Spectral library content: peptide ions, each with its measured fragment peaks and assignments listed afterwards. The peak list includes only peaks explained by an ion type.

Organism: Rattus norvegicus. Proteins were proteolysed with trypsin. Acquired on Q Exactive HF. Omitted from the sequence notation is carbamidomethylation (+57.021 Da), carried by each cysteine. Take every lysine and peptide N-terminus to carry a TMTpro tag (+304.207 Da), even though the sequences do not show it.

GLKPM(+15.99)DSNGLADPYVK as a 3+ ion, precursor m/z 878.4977
* (136.076,16) imm Y
* (233.128,22) PY-28 internal
* (261.124,32) PY internal
* (305.214,66) whole tag
* (362.236,31) b1
* (447.325,22) a2
* (451.320,328) y1
* (475.320,47) b2
* (550.388,159) y2
* (713.452,76) y3
* (792.496,17) y4-18
* (810.505,999) y4
* (907.622,272) b3
* (925.531,128) y5
* (996.568,117) y6
* (1166.674,37) y8
* (1202.740,168) b6-64
* (1266.738,108) b6
* (1280.719,22) y9
* (1289.771,22) b7-64
* (1353.769,18) b7
* (1367.751,50) y10
* (1403.815,70) b8-64
* (1460.836,142) b9-64
* (1467.813,57) b8
* (1482.789,17) y11
* (1524.834,109) b9
* (1573.921,132) b10-64
* (1609.922,74) a10
* (1637.918,108) b10
* (1644.957,87) b11-64
* (1708.954,68) b11
* (1726.862,18) y13
* (1759.983,428) b12-64
* (1805.959,42) b12-18
* (1823.981,265) b12
* (2020.097,28) b14-64
* (2119.169,19) b15-64
* (2633.474,226) precursor
Confidence in the match: firm, 99%